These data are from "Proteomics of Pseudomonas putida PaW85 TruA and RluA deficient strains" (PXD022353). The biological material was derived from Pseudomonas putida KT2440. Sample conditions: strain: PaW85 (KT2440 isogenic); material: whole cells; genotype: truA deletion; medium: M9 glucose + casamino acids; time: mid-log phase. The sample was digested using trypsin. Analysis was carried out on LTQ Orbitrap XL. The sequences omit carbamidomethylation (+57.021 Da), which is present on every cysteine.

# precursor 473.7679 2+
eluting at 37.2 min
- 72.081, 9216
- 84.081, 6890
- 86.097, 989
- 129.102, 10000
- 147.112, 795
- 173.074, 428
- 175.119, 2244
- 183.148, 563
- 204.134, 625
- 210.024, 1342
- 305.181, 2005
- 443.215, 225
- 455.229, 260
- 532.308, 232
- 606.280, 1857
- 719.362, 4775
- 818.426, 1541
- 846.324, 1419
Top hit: KVIYHMR
Confidence: very strong, 99%
Precursor error: -0.6 ppm; Explained intensity: 61%; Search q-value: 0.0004; From protein: Protein translocase subunit SecA (secA, Q88N69); Protein positions: 657-663; Organism: Pseudomonas putida
Peaks accounted for: {"175.119": "y1", "443.215": "y3", "606.280": "y4", "719.362": "y5", "818.426": "y6", "72.081": "imm. V", "84.081": "imm. K-NH3", "86.097": "imm. L/I"}